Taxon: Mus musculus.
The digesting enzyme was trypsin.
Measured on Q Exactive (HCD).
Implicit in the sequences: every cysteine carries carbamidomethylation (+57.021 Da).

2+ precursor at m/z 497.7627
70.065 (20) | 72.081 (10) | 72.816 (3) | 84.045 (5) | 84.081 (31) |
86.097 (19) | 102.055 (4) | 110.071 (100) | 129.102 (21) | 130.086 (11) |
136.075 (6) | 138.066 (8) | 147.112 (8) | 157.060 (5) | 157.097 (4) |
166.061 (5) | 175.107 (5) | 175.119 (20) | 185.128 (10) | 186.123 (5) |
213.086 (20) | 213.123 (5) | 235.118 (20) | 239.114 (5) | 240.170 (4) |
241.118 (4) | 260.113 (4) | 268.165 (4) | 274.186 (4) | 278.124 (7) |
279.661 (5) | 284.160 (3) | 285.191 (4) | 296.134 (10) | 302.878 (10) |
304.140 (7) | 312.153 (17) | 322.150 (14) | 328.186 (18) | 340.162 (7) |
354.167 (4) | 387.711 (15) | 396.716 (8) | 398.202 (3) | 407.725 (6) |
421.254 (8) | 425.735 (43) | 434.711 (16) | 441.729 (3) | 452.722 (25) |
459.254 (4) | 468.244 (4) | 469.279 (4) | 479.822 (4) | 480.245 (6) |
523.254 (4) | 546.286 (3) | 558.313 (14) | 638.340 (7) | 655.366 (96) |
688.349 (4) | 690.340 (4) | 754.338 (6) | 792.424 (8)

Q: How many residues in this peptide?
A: A total of 8 residues.

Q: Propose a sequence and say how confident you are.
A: TTHPHFVR
Estimated probability: 0.99

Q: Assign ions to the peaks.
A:
- immonium P, 70.065
- immonium V, 72.081
- immonium H, 110.071
- a2+, 175.107
- y1+, 175.119
- int. HP, 235.118
- int. TH, 239.114
- y2+, 274.186
- y4++, 279.661
- b3-H2O+, 322.150
- y5++, 328.186
- b3+, 340.162
- y6++, 396.716
- y3+, 421.254
- y4+, 558.313
- y5-NH3+, 638.340
- y5+, 655.366
- y6+, 792.424

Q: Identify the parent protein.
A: Myosin-3 (Myh3, P13541), residues 665 to 672; the same sequence is also encoded elsewhere (other genes: 1).

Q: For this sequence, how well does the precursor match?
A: The computed m/z is 497.7645; the error is therefore -3.6 ppm.